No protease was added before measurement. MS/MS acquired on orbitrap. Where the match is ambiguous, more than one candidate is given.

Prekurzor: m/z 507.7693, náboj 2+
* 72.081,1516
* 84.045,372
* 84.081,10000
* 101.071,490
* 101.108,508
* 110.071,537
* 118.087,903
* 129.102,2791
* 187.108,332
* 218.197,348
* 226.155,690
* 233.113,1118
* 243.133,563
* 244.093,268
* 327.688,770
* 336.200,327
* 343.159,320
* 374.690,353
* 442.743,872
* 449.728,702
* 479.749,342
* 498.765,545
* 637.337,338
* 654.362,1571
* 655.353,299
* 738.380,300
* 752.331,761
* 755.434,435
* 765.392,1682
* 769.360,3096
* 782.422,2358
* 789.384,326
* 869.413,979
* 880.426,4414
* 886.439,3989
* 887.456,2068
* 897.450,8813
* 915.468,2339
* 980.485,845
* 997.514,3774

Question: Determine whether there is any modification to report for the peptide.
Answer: None.

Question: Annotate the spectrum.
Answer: 118.087 (y1 +V), 233.113 (y2 +D), 789.384 (y7), 886.439 (y8 +P), 226.155 (b2 +KP), 654.362 (b6), 327.688 (b6++), 782.422 (b7 +Q), 897.450 (b8 +D), 343.159 (y3-H2O), 869.413 (y8-NH3), 637.337 (b6-NH3), 765.392 (b7-NH3), 880.426 (b8-NH3), 101.108 (a1), 498.765 (p-H2O++), 244.093 (internal QD), 72.081 (imm V), 84.045 (imm Q-NH3), 84.081 (imm K-NH3), 101.071 (imm Q)

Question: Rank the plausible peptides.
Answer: KPRSGQQDV
Estimated probability: 99%